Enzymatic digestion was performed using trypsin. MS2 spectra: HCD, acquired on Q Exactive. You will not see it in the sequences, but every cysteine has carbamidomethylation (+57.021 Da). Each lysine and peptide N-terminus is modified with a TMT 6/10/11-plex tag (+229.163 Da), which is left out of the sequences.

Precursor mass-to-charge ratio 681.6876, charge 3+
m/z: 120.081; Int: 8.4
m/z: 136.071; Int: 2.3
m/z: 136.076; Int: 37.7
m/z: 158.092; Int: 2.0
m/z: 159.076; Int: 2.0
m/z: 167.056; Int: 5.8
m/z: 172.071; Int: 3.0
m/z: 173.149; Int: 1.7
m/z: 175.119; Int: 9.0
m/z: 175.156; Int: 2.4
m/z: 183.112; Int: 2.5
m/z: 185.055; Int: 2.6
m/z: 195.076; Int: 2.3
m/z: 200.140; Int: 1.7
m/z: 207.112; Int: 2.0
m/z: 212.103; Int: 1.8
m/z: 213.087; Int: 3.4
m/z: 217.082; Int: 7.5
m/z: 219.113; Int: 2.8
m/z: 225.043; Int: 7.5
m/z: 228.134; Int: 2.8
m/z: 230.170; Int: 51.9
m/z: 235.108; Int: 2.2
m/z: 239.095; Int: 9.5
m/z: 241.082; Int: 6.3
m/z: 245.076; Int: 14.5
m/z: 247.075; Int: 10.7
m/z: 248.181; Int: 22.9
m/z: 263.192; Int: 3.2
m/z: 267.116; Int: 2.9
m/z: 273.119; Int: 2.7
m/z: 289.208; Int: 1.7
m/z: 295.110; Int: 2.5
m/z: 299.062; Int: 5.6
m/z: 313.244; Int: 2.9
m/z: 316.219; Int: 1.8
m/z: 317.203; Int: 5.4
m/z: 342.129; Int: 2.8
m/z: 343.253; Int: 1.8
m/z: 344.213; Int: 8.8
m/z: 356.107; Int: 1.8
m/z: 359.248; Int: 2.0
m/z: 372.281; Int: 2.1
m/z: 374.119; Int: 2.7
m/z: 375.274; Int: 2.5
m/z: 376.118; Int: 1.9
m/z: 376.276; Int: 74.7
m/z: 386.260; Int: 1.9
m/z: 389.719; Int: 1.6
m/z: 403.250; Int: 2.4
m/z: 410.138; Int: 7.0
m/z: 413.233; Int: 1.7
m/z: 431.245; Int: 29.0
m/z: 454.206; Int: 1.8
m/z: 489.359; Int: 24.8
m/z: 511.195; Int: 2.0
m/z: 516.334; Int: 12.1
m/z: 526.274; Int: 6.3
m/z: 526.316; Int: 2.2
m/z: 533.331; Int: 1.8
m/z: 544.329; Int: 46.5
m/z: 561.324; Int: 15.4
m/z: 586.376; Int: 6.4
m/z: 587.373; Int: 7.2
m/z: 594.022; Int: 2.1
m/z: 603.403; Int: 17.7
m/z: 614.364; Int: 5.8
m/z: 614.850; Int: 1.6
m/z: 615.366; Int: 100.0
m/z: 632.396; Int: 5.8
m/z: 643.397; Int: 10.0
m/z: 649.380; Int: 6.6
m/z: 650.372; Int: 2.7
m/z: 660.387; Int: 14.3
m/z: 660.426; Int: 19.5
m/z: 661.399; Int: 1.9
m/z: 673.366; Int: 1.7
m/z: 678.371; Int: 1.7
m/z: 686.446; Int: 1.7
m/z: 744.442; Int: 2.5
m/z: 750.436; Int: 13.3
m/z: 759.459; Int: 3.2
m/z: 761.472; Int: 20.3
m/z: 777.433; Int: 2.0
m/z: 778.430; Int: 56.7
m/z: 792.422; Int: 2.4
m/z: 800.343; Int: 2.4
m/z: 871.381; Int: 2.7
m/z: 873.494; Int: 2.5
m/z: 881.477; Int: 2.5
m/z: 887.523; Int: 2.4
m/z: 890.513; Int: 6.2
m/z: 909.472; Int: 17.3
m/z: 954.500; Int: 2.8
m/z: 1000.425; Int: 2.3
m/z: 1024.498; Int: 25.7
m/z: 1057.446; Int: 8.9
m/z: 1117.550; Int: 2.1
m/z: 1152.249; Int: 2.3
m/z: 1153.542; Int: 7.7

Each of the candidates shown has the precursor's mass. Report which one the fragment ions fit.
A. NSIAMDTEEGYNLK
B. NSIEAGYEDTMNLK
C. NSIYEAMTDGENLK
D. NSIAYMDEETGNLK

D fits best.

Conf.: 99%
Annotation:
b4 615.366
y1 376.276
b5 778.430
tag ion 230.170
b3 544.329
immonium Y 136.076
b2 431.245
b7 1024.498
y2 489.359
y5 761.472
y4 660.426
y3 603.403
b6 909.472
DE internal 245.076
a5 750.436
a3 516.334
MD internal 247.075
y4-17 643.397
b1 344.213
b8 1153.542
DE-28 internal 217.082
a4 587.373
YMD internal 410.138
y3-17 586.376
y6 890.513
GN internal 172.071
YM-28 internal 267.116
NL internal 228.134
DEE internal 374.119
TGN internal 273.119
a6 881.477
YM internal 295.110
y5-17 744.442
y6-17 873.494
a2 403.250
AY internal 235.108
b3-18 526.316
y8-17 1117.550
TG internal 159.076
AY-28 internal 207.112
y1-17 359.248
MDE internal 376.118
a1 316.219
DEE-18 internal 356.107
b2-18 413.233
NL-28 internal 200.140